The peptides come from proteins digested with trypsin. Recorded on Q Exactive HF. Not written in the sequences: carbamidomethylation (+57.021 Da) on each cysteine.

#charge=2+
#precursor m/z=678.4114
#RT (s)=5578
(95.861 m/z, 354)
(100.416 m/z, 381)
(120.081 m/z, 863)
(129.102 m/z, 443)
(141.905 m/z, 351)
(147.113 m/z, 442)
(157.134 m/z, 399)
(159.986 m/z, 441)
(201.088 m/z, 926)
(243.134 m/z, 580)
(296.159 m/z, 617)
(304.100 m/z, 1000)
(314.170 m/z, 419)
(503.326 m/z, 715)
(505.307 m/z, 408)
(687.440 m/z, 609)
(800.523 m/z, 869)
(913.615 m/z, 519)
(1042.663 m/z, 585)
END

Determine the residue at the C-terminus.
Lysine, i.e. K.

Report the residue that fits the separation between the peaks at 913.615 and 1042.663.
A residue mass of 129.043, that of glutamate (E), matches the observed gap of 129.048.

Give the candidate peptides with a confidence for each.
EALELLK[+56.0262]TAIAK
Reliability: 0.90
Other contenders: n/a

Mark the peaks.
129.102 y1-H2O; 147.113 y1; 201.088 b2; 243.134 internal LE; 296.159 b3-H2O; 314.170 b3; 503.326 y5; 687.440 y6; 800.523 y7; 913.615 y8; 1042.663 y9

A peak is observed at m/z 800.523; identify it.
The signal at m/z 800.523 is annotated y7: the last 7 residues (LKTAIAK), charge 1+.

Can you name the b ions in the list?
b2 and b3.

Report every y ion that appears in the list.
y1, y5, y6, y7, y8 and y9.

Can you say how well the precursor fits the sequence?
The mass error is +0.8 ppm, as the calculated m/z is 678.4109.